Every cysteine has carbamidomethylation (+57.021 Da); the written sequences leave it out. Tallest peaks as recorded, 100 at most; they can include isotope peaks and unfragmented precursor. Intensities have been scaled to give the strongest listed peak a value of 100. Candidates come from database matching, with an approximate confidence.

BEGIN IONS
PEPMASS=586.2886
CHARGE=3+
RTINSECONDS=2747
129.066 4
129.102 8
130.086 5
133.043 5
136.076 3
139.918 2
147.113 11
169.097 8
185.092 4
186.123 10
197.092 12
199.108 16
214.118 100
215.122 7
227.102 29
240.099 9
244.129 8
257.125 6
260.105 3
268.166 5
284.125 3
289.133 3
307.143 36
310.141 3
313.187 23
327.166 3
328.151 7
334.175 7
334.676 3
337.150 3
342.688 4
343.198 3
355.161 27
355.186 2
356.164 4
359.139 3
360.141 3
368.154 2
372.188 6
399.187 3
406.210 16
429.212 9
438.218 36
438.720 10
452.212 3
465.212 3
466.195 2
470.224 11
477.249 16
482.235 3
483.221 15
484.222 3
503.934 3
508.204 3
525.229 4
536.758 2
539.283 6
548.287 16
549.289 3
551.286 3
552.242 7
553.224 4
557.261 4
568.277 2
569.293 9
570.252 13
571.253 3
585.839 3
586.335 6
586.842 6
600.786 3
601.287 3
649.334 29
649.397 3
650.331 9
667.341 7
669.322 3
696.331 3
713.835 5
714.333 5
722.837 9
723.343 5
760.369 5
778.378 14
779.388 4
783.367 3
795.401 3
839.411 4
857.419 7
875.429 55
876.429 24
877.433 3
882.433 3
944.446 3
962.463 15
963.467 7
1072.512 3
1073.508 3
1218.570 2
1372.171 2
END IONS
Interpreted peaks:
- b(2), 214.118
- y(8), 875.429
- y(8)++, 438.218
- y(2), 307.143
- y(6), 649.334
- internal PE, 227.102
- internal PEQ, 355.161
- y(8) 13C, 876.429
- b(3), 313.187
- y(5), 548.287
- internal PE-CO, 199.108
- y(3), 406.210
- y(4), 477.249
- y(9), 962.463
- internal PEQQ, 483.221
- y(7), 778.378
- internal PEQQS, 570.252
- b(2)-NH3, 197.092
- y(1), 147.113
- internal PETAA, 470.224
- a(2), 186.123
- y(8)++ 13C, 438.720
- y(13)++, 722.837
- internal PETAAV, 569.293
- y(8)-H2O++, 429.212
- y(6) 13C, 650.331
- internal TAA, 244.129
- y(1)-H2O, 129.102
- b(2) 13C, 215.122
- internal PET, 328.151
- b(6), 667.341
- y(8)-H2O, 857.419
- y(9) 13C, 963.467
- internal QQ, 257.125
- b(5), 539.283
- y(1)-NH3, 130.086
- C(cam) immonium, 133.043
- y(7)-H2O, 760.369
- y(13)-NH3++, 714.333
- y(13)++ 13C, 723.343
- y(13)-H2O++, 713.835
- y(7) 13C, 779.388
- internal PEQ 13C, 356.164
- internal SP, 185.092
- internal PET-H2O, 310.141
- y(9)-H2O, 944.446
- b(7), 795.401
- b(8), 882.433
- y(5) 13C, 549.289
- internal PEQQS 13C, 571.253
- internal PEQ-H2O, 337.150
- y(11)-H2O++, 600.786
- y(2)-H2O, 289.133
- y(11)-H2O++ 13C, 601.287
- y(10)-H2O 13C, 1073.508
- y(10)-H2O, 1072.512
- internal PEQQ 13C, 484.222
- internal VC, 260.105
- y(8) 13C2, 877.433
- internal TAAV, 343.198
- internal PETA, 399.187
- y(10)-H2O++, 536.758
- y(11), 1218.570
Peptide candidates:
- VNVPEQQSPETAAVCK (very strong, 99%)
Molecular formula: C73H121N21O27S
Calculated mass: 1755.8461 Da
Measured neutral mass: 1755.844 Da
Residues whose order the peaks leave open: V1-N2, P4-E5

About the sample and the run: Enzyme used for proteolysis: trypsin. Spectra were recorded on Orbitrap Exploris 480 using HCD fragmentation.